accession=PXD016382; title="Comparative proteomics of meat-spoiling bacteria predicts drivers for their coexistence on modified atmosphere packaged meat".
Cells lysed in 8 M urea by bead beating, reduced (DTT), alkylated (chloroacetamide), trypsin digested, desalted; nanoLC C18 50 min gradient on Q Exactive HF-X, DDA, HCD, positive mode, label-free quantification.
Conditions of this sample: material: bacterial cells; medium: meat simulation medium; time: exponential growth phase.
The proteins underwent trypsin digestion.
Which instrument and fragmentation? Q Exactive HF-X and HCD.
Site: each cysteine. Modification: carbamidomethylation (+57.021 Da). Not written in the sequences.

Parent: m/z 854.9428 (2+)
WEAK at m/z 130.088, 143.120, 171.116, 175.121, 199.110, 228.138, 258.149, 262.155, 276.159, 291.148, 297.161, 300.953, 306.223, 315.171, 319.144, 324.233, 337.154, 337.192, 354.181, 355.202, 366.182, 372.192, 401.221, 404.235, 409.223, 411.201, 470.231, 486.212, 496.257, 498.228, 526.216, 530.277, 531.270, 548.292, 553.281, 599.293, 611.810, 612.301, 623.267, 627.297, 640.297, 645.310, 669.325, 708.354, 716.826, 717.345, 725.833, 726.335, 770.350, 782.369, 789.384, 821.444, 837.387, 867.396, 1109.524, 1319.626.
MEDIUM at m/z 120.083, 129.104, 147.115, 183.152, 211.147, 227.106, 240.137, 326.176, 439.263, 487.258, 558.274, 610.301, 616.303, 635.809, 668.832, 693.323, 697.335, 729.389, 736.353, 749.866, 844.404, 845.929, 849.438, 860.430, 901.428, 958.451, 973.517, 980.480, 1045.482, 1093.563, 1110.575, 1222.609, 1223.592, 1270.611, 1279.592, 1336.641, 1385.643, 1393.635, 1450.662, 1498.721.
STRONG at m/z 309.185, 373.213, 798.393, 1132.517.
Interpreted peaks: y1 (147.115), y2 (276.159), y3 (373.213), y4 (487.258), y5 (616.303), y6 (729.389), y7 (860.430), y8 (973.517), y9 (1110.575), y10 (1270.611), y10++ (635.809), y11 (1385.643), y11++ (693.323), y12 (1498.721), y12++ (749.866), y13++ (798.393), b2 (211.147), b3 (324.233), b4 (439.263), b5 (599.293), b6 (736.353), b7 (849.438), b8 (980.480), b9 (1093.563), b10 (1222.609), b10++ (611.810), b11++ (668.832), y1-H2O (129.104), y1-NH3 (130.088), y2-H2O (258.149), y3-H2O (355.202), y4-NH3 (470.231), y10-NH3++ (627.297), y13-H2O++ (789.384), b3-H2O (306.223), b11-NH3 (1319.626), b12-H2O++ (708.354), a2 (183.152), a7 (821.444), parent-H2O++ (845.929), internal PE-CO (199.110), internal PE (227.106), internal PLD (326.176), internal PLDC (486.212), internal LDCH (526.216), internal PLDCH (623.267)
Putative peptide: LPLDCHLMIENPEK
Est. probability: 0.90
Chemical formula: C74H121N19O23S2; Calculated mass: 1707.8324 Da; Explained intensity: 48%; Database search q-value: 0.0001; Organism: Carnobacterium divergens; Precursor neutral mass: 1707.871 Da